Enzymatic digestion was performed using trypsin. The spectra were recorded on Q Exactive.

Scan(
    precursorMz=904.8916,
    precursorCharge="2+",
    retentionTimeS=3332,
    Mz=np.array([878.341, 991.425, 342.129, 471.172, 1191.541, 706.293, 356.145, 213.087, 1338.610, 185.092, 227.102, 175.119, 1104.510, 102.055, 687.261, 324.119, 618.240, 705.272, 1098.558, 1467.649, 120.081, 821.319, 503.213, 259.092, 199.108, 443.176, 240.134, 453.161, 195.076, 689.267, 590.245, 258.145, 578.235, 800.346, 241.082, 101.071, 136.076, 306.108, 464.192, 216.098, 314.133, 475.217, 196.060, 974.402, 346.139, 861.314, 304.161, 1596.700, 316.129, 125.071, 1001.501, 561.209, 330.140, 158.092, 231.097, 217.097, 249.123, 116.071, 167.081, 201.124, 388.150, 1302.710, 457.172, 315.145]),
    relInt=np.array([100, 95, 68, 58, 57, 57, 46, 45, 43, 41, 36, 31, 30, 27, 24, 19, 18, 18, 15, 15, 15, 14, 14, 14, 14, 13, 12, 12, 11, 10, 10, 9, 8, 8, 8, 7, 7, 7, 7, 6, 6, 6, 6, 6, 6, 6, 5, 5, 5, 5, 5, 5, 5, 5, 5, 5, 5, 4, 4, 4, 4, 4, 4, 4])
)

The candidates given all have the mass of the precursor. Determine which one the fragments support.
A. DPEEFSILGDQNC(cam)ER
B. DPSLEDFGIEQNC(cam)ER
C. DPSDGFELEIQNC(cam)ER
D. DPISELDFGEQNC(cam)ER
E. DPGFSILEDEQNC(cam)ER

A, DPEEFSILGDQNC(cam)ER. In terms of matched b and y ions, the counts are 18 for A, 7 for B, 7 for C, 7 for D and 7 for E.

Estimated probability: 99%
Fragment annotation: 878.341 y7, 991.425 y8, 342.129 b3, 471.172 b4, 1191.541 y10, 706.293 y5, 356.145 PEE internal, 213.087 b2, 1338.610 y11, 185.092 a2, 227.102 PE internal, 175.119 y1, 1104.510 y9, 102.055 E immonium, 687.261 b6-H2O, 324.119 b3-H2O, 618.240 b5, 705.272 b6, 1467.649 y12, 120.081 F immonium, 821.319 y6, 503.213 PEEF internal, 259.092 EE internal, 199.108 PE-CO internal, 443.176 a4, 453.161 b4-H2O, 195.076 b2-H2O, 689.267 y5-NH3, 590.245 a5, 578.235 y4, 800.346 b7-H2O, 241.082 EE-H2O internal, 101.071 Q immonium, 464.192 y3, 314.133 a3, 974.402 y8-NH3, 861.314 y7-NH3, 304.161 y2, 1596.700 y13, 561.209 y4-NH3, 158.092 y1-NH3, 231.097 EE-CO internal, 201.124 SI internal